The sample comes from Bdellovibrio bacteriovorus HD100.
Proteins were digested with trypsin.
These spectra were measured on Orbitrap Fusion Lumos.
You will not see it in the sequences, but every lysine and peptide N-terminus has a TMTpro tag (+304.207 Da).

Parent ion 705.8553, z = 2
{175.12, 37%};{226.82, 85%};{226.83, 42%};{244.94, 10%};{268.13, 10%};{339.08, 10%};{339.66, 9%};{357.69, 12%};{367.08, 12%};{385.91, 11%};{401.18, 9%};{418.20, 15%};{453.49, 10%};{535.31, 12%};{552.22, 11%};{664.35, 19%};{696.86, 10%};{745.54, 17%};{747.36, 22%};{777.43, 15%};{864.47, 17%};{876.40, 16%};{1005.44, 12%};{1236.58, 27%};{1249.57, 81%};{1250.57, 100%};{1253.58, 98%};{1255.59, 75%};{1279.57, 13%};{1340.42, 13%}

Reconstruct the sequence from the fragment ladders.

The precursor sits at m/z 705.8553 with charge 2+, so the neutral mass is 1409.696 Da.

y series (read from the C-terminus; start 19.018, water plus a proton):
y1 175.12: +156.10 = R
y3 418.20: +243.08 = perhaps D + Q, or E + N (order unknown)
y(n) 747.36: +329.16 = a gap of unknown composition
y(n) 876.40: +129.04 = E
y(n) 1005.44: +129.04 = E
Whole peptide (MH+) minus the last y ion: 405.26 = T with the terminal +304.21

The b ladder begins at 1.007 (a proton) and is read from the N-terminus:
b2 535.31: +534.30 = perhaps E + T, or M + V, after taking off the terminal +304.21 (order unknown)
b3 664.35: +129.04 = E
b4 777.43: +113.08 = L/I
b5 864.47: +87.04 = S
b(n) 1236.58: +372.11 = a gap of unknown composition
The whole peptide (MH+ - H2O) lies 156.11 above the last b ion, matching R

Between the cleavages of b 864.47 and y 418.20, by the precursor mass: 129.04 = E

Sequence with mass gaps: TEELSE[gap 243.08]R. Any L could be I.

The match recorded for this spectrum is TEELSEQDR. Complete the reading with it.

QD accounts for the 243.08 gap (calc. 243.086).
Whole peptide: calculated 1409.696 Da, measured 1409.696.

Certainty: 0.99
Explained peaks: 175.12: y1, 401.18: y3-NH3, 418.20: y3, 535.31: b2, 664.35: b3, 696.86: prec-H2O++, 747.36: y6, 777.43: b4, 864.47: b5, 876.40: y7, 1005.44: y8, 1236.58: b8